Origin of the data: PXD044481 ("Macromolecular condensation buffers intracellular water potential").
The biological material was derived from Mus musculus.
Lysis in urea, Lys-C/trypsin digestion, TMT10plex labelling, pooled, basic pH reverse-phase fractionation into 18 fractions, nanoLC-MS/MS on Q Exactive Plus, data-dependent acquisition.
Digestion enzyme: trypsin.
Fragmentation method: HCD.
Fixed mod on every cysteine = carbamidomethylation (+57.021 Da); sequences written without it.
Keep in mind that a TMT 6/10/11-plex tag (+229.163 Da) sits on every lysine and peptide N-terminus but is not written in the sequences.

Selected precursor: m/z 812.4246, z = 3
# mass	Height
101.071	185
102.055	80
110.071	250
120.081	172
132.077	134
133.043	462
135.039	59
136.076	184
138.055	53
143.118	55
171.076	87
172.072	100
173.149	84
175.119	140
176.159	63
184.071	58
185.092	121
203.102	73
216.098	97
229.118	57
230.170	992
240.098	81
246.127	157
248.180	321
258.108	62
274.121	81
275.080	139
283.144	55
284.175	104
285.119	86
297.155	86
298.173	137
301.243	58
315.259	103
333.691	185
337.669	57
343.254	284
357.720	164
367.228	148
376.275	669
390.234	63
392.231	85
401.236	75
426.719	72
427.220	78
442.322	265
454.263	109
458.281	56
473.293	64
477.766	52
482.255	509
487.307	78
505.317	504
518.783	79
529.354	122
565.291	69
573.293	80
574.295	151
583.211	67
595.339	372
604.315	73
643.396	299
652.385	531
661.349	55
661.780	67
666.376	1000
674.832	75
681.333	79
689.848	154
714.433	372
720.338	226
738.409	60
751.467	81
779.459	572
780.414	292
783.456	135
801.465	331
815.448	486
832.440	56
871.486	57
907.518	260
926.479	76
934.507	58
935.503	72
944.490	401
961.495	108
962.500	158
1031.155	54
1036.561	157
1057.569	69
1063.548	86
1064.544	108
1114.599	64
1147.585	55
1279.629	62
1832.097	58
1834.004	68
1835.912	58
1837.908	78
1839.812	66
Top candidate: HDIAIQENGNGLEYFEK 99%
Chemical formula: C103[13C]8H169N25[15N]2O34
Mass error: -0.6 ppm
Share of listed intensity explained: 55%
Cleavages seen: 15 of 16
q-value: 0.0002
Source protein: Amidophosphoribosyltransferase (Ppat, Q8CIH9)
Observed mass: 2434.252 Da
Residues whose order the peaks leave open: N8-G9
Marked peaks:
101.071: immonium Q
102.055: immonium E
110.071: immonium H
120.081: immonium F
136.076: immonium Y
172.072: internal NG
229.118: internal DI
230.170: cleaved tag
240.098: internal QE-H2O
258.108: internal QE
298.173: b3++
333.691: b4++
367.228: b1
376.275: y1
390.234: b5++
454.263: b6++
482.255: b2
487.307: y2-H2O
505.317: y2
518.783: b7++
595.339: b3
604.315: b9++
652.385: y3
666.376: b4
681.333: b11-NH3++
689.848: b11++
751.467: a5
779.459: b5
815.448: y4
907.518: b6
926.479: y5-H2O
944.490: y5
1036.561: b7
1057.569: y6
1114.599: y7